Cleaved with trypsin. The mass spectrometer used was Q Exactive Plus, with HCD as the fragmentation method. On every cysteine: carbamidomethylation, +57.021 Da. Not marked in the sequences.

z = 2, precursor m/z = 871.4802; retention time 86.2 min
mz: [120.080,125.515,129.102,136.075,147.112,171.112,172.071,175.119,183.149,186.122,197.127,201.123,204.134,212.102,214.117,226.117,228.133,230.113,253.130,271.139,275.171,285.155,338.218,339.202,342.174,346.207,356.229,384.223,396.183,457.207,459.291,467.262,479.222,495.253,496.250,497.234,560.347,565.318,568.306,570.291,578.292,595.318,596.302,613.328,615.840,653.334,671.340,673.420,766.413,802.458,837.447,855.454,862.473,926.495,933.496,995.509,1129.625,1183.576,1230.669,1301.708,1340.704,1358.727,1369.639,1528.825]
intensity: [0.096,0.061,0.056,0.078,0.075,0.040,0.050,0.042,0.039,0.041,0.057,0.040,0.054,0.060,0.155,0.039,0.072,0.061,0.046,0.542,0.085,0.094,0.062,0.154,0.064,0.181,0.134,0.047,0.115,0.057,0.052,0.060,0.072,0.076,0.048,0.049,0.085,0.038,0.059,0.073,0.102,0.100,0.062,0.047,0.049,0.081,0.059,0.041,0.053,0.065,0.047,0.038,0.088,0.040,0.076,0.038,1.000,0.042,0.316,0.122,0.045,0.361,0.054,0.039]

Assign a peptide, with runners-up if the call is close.
1. VNGLGATPVMELTIAAGK, 0.99

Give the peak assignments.
129.10 -> y1-H2O | 147.11 -> y1 | 171.11 -> internal-GL | 172.07 -> internal-NG | 186.12 -> a2 | 197.13 -> internal-PV | 204.13 -> y2 | 212.10 -> internal-GAT-H2O | 214.12 -> b2 | 228.13 -> internal-GLG | 230.11 -> internal-GAT | 253.13 -> b3-H2O | 271.14 -> b3 | 275.17 -> y3 | 285.16 -> internal-NGL | 342.17 -> internal-NGLG | 346.21 -> y4 | 356.23 -> a4 | 384.22 -> b4 | 457.21 -> internal-PVME | 459.29 -> y5 | 495.25 -> b6-NH3 | 565.32 -> y11++ | 570.29 -> internal-PVMEL | 595.32 -> b7-H2O | 596.30 -> b7-NH3 | 613.33 -> b7 | 615.84 -> y12++ | 671.34 -> internal-PVMELT | 673.42 -> y7 | 802.46 -> y8 | 862.47 -> precursor-H2O++ | 933.50 -> y9 | 1129.63 -> y11 | 1230.67 -> y12 | 1301.71 -> y13 | 1358.73 -> y14 | 1528.83 -> y16

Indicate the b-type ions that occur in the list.
b2, b3, b4 and b7.

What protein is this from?
3,4-dihydroxy-2-butanone kinase (AXG93_3415s1380, A0A176WEB1), residues 269 to 286.

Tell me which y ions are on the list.
y1, y2, y3, y4, y5, y7, y8, y9, y11, y12, y13, y14 and y16.